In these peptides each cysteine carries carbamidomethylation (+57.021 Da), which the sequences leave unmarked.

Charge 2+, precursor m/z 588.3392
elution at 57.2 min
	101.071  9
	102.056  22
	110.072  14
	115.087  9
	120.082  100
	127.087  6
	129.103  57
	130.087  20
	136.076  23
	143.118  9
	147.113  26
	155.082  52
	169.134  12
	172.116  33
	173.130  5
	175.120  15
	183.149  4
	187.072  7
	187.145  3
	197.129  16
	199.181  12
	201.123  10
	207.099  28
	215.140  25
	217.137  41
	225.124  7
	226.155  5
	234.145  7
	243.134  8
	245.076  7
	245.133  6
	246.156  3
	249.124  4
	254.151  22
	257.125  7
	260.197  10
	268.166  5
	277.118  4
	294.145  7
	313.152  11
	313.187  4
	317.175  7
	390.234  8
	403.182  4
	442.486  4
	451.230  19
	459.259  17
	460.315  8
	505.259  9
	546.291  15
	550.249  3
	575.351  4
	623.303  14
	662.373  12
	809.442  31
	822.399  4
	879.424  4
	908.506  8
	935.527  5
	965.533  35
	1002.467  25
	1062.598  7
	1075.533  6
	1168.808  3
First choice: IPGVFSDSLIK
Est. probability: 99%
Modifications: none
Elemental formula: C55H90N12O16
Mass error: +3.5 ppm
Matched intensity: 37%
Bond coverage: 7 of 10
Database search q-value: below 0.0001
Peak identities:
	101.071  9 = unknown
	102.056  22 = unknown
	110.072  14 = unknown
	115.087  9 = unknown
	120.082  100 = immonium F
	127.087  6 = unknown
	129.103  57 = y(1)-H2O
	130.087  20 = y(1)-NH3
	136.076  23 = unknown
	143.118  9 = unknown
	147.113  26 = y(1)
	155.082  52 = unknown
	169.134  12 = unknown
	172.116  33 = unknown
	173.130  5 = unknown
	175.120  15 = unknown
	183.149  4 = a(2)
	187.072  7 = unknown
	187.145  3 = unknown
	197.129  16 = unknown
	199.181  12 = unknown
	201.123  10 = unknown
	207.099  28 = unknown
	215.140  25 = unknown
	217.137  41 = unknown
	225.124  7 = unknown
	226.155  5 = unknown
	234.145  7 = unknown
	243.134  8 = unknown
	245.076  7 = unknown
	245.133  6 = unknown
	246.156  3 = unknown
	249.124  4 = unknown
	254.151  22 = internal PGV
	257.125  7 = unknown
	260.197  10 = y(2)
	268.166  5 = b(3)
	277.118  4 = unknown
	294.145  7 = unknown
	313.152  11 = unknown
	313.187  4 = unknown
	317.175  7 = unknown
	390.234  8 = unknown
	403.182  4 = internal SDSL
	442.486  4 = unknown
	451.230  19 = unknown
	459.259  17 = unknown
	460.315  8 = y(4)
	505.259  9 = unknown
	546.291  15 = unknown
	550.249  3 = unknown
	575.351  4 = unknown
	623.303  14 = unknown
	662.373  12 = y(6)
	809.442  31 = y(7)
	822.399  4 = unknown
	879.424  4 = unknown
	908.506  8 = y(8)
	935.527  5 = unknown
	965.533  35 = y(9)
	1002.467  25 = unknown
	1062.598  7 = unknown
	1075.533  6 = unknown
	1168.808  3 = unknown
Another precursor seems to contribute: KFHVTEMEVADEIFESPQSK/4 at m/z 588.54, with y(2) 234.145, y(4) 459.259, y(5) 546.291, y(7) 822.399, b(8) 1002.467

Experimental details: Recorded for this sample: material: cell pellet. The protease here was trypsin. For these measurements the instrument was Q Exactive.